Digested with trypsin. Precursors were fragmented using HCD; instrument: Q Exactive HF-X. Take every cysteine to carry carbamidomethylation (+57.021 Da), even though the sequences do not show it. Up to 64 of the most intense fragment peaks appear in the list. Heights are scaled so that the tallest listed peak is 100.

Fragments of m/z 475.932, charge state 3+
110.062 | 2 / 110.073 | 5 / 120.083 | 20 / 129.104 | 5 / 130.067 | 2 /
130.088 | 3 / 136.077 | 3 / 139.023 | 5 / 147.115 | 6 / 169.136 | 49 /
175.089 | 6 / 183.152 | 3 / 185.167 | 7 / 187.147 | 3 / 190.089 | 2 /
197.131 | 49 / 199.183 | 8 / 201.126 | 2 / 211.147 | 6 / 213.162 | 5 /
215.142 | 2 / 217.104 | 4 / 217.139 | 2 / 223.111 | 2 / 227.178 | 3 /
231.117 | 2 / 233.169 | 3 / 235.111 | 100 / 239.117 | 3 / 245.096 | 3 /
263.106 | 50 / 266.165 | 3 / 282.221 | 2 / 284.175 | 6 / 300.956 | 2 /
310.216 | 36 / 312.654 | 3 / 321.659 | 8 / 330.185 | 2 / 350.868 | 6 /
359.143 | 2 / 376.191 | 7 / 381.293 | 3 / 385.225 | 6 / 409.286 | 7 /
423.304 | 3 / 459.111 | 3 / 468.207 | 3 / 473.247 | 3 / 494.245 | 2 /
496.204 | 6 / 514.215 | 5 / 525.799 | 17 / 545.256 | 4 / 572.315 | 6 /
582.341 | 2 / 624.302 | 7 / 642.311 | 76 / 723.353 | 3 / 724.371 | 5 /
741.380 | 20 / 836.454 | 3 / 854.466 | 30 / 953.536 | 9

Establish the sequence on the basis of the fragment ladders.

The precursor is at m/z 475.932, its charge is 3+, and its neutral mass is 1424.774 Da.

y ladder as read from the C-terminus, with water plus a proton (19.018) as the base:
y1 147.115: +128.097 = K
y2 284.175: +137.060 = H
y3 385.225: +101.050 = T
y4 545.256: +160.031 = C(+57.02)
y5 642.311: +97.055 = P
y6 741.380: +99.069 = V
y7 854.466: +113.086 = L/I
y8 953.536: +99.070 = V
MH+ minus the last y ion: 472.25 = an open gap

We read the b series from the N-terminus, starting from a proton (1.007):
b2 263.106: +262.099 = maybe D + F, or M + M; order not shown
b3 376.191: +113.085 = L/I
b4 473.247: +97.056 = P
b5 572.315: +99.068 = V

These singly charged ions give only part of the sequence: (262.099 Da)LPVLVPCTHK. Read L as L or I.

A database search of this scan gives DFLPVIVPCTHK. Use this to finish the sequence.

262.099 = DF (calculated 262.095)
Its calculated mass is 1424.749 Da, and the precursor gives 1424.774.

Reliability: 0.99
Assigned peaks:
110.07  imm(H)
120.08  imm(F)
129.10  y1-H2O
130.09  y1-NH3
147.12  y1
169.14  int(PV-CO)
183.15  int(LP-CO)
185.17  int(VI-CO)
197.13  int(PV)
211.15  int(LP)
213.16  int(VI)
235.11  a2
239.12  int(TH)
245.10  b2-H2O
263.11  b2
266.17  y2-H2O
284.18  y2
310.22  int(LPV)
312.65  y5-H2O(2+)
321.66  y5(2+)
350.87  y9(3+)
359.14  int(PCT)
376.19  b3
385.23  y3
409.29  int(PVIV)
423.30  int(LPVI)
473.25  b4
496.20  int(PCTH)
525.80  y9(2+)
545.26  y4
572.32  b5
582.34  y10(2+)
624.30  y5-H2O
642.31  y5
741.38  y6
836.45  y7-H2O
854.47  y7
953.54  y8